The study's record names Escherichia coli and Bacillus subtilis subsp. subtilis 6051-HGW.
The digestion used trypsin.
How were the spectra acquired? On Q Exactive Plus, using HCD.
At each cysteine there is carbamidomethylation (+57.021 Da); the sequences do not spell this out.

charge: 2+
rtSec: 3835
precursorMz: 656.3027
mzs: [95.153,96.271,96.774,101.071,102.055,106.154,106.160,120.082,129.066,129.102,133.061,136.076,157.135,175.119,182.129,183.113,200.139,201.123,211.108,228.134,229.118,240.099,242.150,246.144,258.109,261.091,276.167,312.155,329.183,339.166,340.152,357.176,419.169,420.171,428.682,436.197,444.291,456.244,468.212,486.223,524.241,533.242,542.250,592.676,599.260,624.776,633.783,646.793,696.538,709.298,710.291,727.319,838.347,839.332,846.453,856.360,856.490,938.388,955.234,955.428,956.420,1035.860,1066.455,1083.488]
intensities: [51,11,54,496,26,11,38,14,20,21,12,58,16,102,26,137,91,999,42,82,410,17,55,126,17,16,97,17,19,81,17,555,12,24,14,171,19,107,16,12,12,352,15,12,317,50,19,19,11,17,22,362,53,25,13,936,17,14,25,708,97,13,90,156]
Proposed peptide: DLQVEQYCTR, probability 99%
Modifications: only the fixed ones | Molecular formula: C54H86N16O20S | Bonds covered: 8 of 9 | Source protein: Mating pair stabilization protein TraN (traN, P24082) | Location: 150-159 | Taxon: Escherichia coli | Neutral mass: 1310.591 Da | Stretches of unproven order: D1-L2
Annotated peaks: 175.119 [y1] | 276.167 [y2] | 436.197 [y3] | 599.260 [y4] | 727.319 [y5] | 856.360 [y6] | 428.682 [y6(2+)] | 955.428 [y7] | 1083.488 [y8] | 542.250 [y8(2+)] | 229.118 [b2] | 357.176 [b3] | 456.244 [b4] | 419.169 [y3-NH3] | 710.291 [y5-NH3] | 838.347 [y6-H2O] | 839.332 [y6-NH3] | 420.171 [y6-NH3(2+)] | 1066.455 [y8-NH3] | 533.242 [y8-H2O(2+)] | 211.108 [b2-H2O] | 339.166 [b3-H2O] | 340.152 [b3-NH3] | 201.123 [a2] | 329.183 [a3] | 200.139 [int QV-CO] | 228.134 [int QV] | 240.099 [int EQ-H2O] | 242.150 [int LQ] | 258.109 [int EQ] | 101.071 [immonium Q] | 102.055 [immonium E] | 136.076 [immonium Y]